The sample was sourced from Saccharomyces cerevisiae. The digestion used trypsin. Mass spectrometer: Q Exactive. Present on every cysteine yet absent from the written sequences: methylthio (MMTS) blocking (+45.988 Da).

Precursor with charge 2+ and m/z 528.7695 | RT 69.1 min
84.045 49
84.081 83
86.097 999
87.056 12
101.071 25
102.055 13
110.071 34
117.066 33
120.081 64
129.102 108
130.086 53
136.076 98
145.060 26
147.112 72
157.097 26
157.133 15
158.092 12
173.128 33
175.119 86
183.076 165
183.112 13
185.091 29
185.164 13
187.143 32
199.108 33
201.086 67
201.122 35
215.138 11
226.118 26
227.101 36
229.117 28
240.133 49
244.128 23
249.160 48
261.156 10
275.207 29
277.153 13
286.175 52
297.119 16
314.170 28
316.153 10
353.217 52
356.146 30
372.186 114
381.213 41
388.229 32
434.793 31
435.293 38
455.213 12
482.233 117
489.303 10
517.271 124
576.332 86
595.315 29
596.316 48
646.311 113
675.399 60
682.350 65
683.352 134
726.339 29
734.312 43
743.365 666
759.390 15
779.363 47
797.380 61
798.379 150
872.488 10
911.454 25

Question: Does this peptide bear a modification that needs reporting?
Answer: Yes, it carries acetylation on the N-terminus.

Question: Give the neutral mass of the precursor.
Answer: Neutral mass = 2 × (m/z − 1.00728) = 1055.524 Da.

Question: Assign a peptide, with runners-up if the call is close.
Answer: [+42.0106]-SALPEEVNR
Estimated probability: 99%

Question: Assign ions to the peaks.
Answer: 84.045 is Imm-E-H2O, 86.097 is Imm-L/I, 87.056 is Imm-N, 102.055 is a(1), 158.092 is y(1)-NH3, 175.119 is y(1), 183.076 is b(2)-H2O, 199.108 is int PE-CO, 201.086 is b(2), 201.122 is int EV-CO, 227.101 is int PE, 229.117 is int EV, 286.175 is a(3), 314.170 is b(3), 356.146 is int PEE, 372.186 is y(6)++, 388.229 is y(3), 455.213 is int PEEV, 517.271 is y(4), 646.311 is y(5), 726.339 is y(6)-NH3, 743.365 is y(6)

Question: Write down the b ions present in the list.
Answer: b2 and b3.

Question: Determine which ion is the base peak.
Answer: Ion: Imm-L/I. m/z: 86.097. Corresponds to the immonium ion of leucine or isoleucine.